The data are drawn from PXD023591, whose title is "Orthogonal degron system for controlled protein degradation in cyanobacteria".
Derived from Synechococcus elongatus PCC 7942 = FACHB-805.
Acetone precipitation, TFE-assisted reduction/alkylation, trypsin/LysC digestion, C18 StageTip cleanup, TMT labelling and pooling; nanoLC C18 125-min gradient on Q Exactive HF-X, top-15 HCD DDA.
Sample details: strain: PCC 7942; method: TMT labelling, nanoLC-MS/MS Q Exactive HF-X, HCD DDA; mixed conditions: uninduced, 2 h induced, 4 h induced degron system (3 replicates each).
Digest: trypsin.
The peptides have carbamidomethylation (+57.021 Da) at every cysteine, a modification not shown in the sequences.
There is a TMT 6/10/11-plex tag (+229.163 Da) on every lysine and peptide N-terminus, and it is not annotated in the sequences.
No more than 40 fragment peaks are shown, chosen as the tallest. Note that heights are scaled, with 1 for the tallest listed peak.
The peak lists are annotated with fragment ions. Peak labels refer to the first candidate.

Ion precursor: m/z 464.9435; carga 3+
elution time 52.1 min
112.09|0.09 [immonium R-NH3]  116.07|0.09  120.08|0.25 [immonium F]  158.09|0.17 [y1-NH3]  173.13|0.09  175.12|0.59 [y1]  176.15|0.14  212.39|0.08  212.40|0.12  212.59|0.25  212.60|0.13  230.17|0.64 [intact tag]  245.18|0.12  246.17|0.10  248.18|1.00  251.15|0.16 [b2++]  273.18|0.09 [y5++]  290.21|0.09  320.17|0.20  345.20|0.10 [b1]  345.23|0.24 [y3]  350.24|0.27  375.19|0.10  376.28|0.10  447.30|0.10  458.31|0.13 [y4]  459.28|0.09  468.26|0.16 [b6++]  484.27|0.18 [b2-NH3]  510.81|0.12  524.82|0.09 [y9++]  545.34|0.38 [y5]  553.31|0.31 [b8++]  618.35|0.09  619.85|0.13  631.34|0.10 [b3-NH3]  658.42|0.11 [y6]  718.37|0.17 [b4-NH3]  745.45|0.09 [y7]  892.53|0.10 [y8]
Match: DRFSLSLGLR
ID confidence: firm
Mods: only the fixed ones
Formula: C59[13C]4H106N17[15N]O17
Mass error: -0.1 ppm
Intensity explained: 55%
Bonds covered: 9 of 9
Source protein: Rqc2 homolog RqcH (rqcH, Q31PG3)
Measured neutral mass: 1391.809 Da
Residues the ladder does not order: none